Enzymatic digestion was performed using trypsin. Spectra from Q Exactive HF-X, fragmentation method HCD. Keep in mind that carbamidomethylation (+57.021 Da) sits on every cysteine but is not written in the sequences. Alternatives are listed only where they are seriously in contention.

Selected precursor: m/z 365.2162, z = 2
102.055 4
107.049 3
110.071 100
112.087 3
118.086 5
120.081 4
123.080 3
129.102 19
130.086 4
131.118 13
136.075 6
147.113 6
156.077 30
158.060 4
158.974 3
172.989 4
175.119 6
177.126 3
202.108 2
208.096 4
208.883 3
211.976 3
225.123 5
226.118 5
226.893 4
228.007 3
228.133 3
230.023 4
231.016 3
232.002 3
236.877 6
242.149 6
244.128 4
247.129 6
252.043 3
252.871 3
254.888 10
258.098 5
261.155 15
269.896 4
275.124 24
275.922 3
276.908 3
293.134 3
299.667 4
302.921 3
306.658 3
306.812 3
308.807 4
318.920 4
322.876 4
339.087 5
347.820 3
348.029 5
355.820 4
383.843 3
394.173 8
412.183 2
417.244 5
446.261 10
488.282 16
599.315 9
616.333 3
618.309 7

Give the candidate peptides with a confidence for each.
  LQAGVNK (very strong)

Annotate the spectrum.
129.102 -> y1-H2O; 130.086 -> y1-NH3; 147.113 -> y1; 225.123 -> b2-NH3; 242.149 -> b2; 244.128 -> y2-NH3; 261.155 -> y2; 417.244 -> y4; 488.282 -> y5; 599.315 -> y6-NH3; 616.333 -> y6

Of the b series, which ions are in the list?
b2.

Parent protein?
Chaperonin 60 subunit beta 1, chloroplastic (CPN60B1, P21240), residues 71 to 77; number of other genes with the same peptide: 4.

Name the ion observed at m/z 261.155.
Ion: y2. m/z: 261.155. Corresponds to the last 2 residues (NK), charge 1+.